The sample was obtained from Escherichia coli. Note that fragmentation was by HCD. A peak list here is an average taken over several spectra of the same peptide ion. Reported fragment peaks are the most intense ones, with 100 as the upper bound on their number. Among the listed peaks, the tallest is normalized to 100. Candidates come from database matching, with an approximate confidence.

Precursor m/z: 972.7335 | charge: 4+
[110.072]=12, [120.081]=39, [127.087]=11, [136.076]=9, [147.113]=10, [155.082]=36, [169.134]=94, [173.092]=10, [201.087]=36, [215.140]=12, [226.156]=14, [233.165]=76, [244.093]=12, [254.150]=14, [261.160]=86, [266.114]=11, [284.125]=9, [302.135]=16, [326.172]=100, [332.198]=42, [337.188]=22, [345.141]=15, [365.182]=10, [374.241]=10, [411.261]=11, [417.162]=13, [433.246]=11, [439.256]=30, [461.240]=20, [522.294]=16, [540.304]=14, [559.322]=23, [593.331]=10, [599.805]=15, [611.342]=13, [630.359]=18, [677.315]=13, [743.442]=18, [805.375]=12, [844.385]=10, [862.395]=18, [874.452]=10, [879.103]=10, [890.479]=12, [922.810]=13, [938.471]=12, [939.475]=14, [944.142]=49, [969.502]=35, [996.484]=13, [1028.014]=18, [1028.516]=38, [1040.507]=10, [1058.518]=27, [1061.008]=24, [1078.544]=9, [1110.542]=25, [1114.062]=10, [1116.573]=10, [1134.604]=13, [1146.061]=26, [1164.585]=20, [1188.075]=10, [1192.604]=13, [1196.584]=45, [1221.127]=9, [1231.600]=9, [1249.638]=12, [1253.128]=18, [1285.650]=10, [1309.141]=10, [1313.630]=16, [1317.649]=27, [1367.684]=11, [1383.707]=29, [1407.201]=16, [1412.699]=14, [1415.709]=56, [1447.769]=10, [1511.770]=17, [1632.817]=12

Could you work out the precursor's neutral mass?
3886.905 Da, calculated as (m/z − 1.00728) × 4.

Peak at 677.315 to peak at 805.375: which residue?
Measured gap 128.060 versus residue mass 128.059: a match to glutamine (Q).

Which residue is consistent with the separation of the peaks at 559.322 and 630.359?
Gap of 71.037 observed, consistent with residue mass 71.037 for alanine (A).

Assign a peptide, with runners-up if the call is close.
FLAETDQGPVPVEITAVEDEHVVVDGNHM(ox)LAGQNLK (prob. 0.99)

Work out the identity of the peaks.
326.172 int PVE
261.160 b2
233.165 a2
1415.709 y26(2+)
944.142 y26(3+)
1196.584 y22(2+)
332.198 b3
120.081 imm. F
1028.516 y29(3+)
155.082 int GP
201.087 int AE
439.256 int PVEI
1383.707 y26-64(2+)
1317.649 y24(2+)
1058.518 b10
1146.061 y21(2+)
1110.542 y20(2+)
1061.008 y19(2+)
559.322 y5
1164.585 y22-64(2+)
461.240 b4
630.359 y6
1253.128 y23(2+)
743.442 y7
862.395 b8
1511.770 y14
522.294 int PVPVE
302.135 int AET
1407.201 y26-17(2+)
1313.630 y12
345.141 int TDQ
599.805 y11(2+)
254.150 int GPV
1412.699 y13
540.304 int PVEIT
417.162 int AETD
996.484 y18(2+)
677.315 b6
1134.604 y11-64
611.342 int PVEITA
1249.638 y12-64
805.375 b7
244.093 int DQ
890.479 y8
215.140 int IT
110.072 imm. H
433.246 a4
127.087 int GP-28
1114.062 y21-64(2+)
1188.075 y22-17(2+)
1285.650 y24-64(2+)
1309.141 y24-17(2+)
173.092 int TA
147.113 y1
374.241 y3
844.385 b8-18
1447.769 y14-64
874.452 y16(2+)
1040.507 b10-18
1078.544 y20-64(2+)
1221.127 y23-64(2+)
284.125 int AET-18

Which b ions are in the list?
b2, b3, b4, b6, b7, b8 and b10.

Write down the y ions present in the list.
y1, y3, y5, y6, y7, y8, y11, y12, y13, y14, y16, y18, y19, y20, y21, y22, y23, y24, y26 and y29.

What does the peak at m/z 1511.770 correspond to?
m/z 1511.770 is due to y14, that is, the last 14 residues (VVDGNHMLAGQNLK), charge 1+.